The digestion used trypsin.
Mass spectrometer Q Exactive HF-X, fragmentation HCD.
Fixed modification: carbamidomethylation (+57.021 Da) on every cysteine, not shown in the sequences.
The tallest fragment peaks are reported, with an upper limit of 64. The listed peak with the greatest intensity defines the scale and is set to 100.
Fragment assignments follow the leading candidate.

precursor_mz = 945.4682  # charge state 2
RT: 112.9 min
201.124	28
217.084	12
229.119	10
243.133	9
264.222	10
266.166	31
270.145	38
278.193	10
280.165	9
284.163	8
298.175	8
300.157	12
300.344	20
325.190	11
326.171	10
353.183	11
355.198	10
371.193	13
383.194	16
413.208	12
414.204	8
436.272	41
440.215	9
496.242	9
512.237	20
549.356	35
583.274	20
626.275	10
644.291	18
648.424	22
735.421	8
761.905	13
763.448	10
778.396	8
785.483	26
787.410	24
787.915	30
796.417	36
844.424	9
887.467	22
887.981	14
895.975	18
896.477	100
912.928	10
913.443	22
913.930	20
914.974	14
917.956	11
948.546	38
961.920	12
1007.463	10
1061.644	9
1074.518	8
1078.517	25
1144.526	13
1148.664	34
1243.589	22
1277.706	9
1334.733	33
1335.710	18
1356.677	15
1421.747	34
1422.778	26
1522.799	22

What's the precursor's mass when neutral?
A neutral mass of 1888.922 Da follows from (m/z − 1.00728) × 2.

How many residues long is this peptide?
The peptide is 17 residues long.

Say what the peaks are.
266.166: y2, 436.272: y4, 549.356: y5, 648.424: y6, 785.483: y7, 948.546: y8, 1148.664: y10, 1277.706: y11, 1334.733: y12, 1421.747: y13, 1522.799: y14, 761.905: y14(2+), 201.124: b2, 796.417: y15-H3PO4(2+), 270.145: b3-H3PO4, 371.193: b4-H3PO4, 644.291: b7-H3PO4, 1007.463: b10-H3PO4, 1144.526: b11-H3PO4, 1243.589: b12-H3PO4, 1356.677: b13-H3PO4, 896.477: prec-H3PO4(2+), 217.084: internal ES, 229.119: internal LD

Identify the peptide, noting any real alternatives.
SLS[Phospho]TSGESLYHVLGLDK[Label:2H(4)], probability 98%

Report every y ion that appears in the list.
y2, y4, y5, y6, y7, y8, y10, y11, y12, y13 and y14.

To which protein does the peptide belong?
DnaJ homolog subfamily C member 5 (DNAJC5, Q9H3Z4), residues 8 to 24.

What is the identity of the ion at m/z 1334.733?
m/z 1334.733 represents y12, namely the last 12 residues (GESLYHVLGLDK), charge 1+.

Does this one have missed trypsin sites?
No missed cleavages.